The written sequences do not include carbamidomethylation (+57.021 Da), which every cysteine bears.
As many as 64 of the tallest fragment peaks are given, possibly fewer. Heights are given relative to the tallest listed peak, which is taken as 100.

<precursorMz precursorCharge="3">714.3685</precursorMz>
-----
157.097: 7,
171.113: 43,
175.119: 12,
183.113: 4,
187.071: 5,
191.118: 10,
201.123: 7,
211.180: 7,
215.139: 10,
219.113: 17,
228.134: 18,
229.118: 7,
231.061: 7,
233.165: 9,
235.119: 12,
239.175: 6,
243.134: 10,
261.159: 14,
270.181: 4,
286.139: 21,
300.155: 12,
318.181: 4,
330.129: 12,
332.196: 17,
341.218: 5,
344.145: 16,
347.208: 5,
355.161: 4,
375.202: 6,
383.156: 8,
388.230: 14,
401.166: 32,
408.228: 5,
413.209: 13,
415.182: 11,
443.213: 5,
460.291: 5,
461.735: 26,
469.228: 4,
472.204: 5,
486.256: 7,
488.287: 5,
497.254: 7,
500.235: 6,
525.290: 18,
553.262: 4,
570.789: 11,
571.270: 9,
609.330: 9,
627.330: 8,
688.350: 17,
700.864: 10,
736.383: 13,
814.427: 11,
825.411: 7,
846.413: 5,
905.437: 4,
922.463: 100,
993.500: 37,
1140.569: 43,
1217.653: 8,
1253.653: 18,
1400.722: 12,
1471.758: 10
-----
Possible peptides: {"AVDDLGVAFLFAPHYHGGVR": "near certain"}
PTMs: none | Theoretical neutral mass: 2140.0854 Da | Backbone bonds with an ion: 16 of 19 | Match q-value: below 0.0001 | Source protein: Anthranilate phosphoribosyltransferase (trpD, B6EJA5) | Location: 143-162 | Neutral mass: 2140.084 Da | Order taken from the database: A1-V2, G17-V19
Ions assigned: y1 175.119, y4 388.230, y5 525.290, y6 688.350, y7 825.411, y7^2 413.209, y8 922.463, y8^2 461.735, y9 993.500, y9^2 497.254, y10 1140.569, y10^2 570.789, y11 1253.653, y11^2 627.330, y12 1400.722, y12^2 700.864, y13 1471.758, y13^2 736.383, y15^2 814.427, b2 171.113, b3 286.139, b4 401.166, b6 571.270, y8-NH3 905.437, b4-H2O 383.156, b6-H2O 553.262, int GV 157.097, int AF-CO 191.118, int DL-CO 201.123, int AF 219.113, int GVA 228.134, int DL 229.118, int DD 231.061, int FL-CO 233.165, int PH 235.119, int FL 261.159, int LGV 270.181, int VAF 318.181, int VDD 330.129, int AFL 332.196, int LGVA 341.218, int DDL 344.145, int GVAF 375.202, int FLF 408.228, int VDDL 443.213

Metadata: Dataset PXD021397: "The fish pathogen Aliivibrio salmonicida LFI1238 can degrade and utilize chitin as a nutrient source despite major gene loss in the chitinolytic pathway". The biological material was derived from Aliivibrio salmonicida LFI1238. Sample details: strain: LFI1238; medium: minimal medium with 1% beta-chitin as sole carbon source; time: mid-exponential phase. Digestion protease: trypsin. Spectra from Q Exactive, fragmentation method HCD.